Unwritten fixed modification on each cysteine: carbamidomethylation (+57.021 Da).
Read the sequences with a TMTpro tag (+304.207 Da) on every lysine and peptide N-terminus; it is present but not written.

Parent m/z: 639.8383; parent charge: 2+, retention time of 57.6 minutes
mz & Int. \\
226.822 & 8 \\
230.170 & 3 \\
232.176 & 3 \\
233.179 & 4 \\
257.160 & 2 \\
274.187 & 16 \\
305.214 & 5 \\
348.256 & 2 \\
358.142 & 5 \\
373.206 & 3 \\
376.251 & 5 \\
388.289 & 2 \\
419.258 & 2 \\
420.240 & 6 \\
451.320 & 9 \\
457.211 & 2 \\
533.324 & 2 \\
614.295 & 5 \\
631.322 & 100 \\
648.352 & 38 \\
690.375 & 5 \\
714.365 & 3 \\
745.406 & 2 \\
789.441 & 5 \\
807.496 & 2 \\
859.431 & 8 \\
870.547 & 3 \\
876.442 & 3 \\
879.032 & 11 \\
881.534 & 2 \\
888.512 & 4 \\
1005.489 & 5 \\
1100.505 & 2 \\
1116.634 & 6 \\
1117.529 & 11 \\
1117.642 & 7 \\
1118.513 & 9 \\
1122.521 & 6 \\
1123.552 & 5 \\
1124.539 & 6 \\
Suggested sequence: DIDPMEVR
Conf.: near certain, 99%
Modified residues: only the fixed ones
Formula: C48[13C]7H92N12[15N]2O18S
Mass error: +0.8 ppm
Explained intensity: 61%
Backbone bonds with an ion: 6 of 7
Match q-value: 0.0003
Protein: Phosphate import ATP-binding protein PstB (pstB, Q6MMH0)
Protein's organism: Bdellovibrio bacteriovorus
Observed mass: 1277.662 Da
Order not fixed by the main ion series: V7-R8
Fragment matches:
274.19 y2+
631.32 y5+
859.43 y7+
420.24 b1+
533.32 b2+
648.35 b3+
745.41 b4+
876.44 b5+
1005.49 b6+
257.16 y2-NH3+
614.30 y5-NH3+
358.14 internal-PME
457.21 internal-IDPM
305.21 tag ion

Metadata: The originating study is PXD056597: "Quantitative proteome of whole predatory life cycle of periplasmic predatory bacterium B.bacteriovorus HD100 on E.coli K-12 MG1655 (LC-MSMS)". Sample species: Bdellovibrio bacteriovorus HD100. Recorded for this sample: strain: HD100 and K-12 MG1655; material: cell pellet; genotype: wild type; medium: Ca/HEPES buffer. Proteolysis was carried out with trypsin. Instrument for these spectra: Orbitrap Fusion Lumos.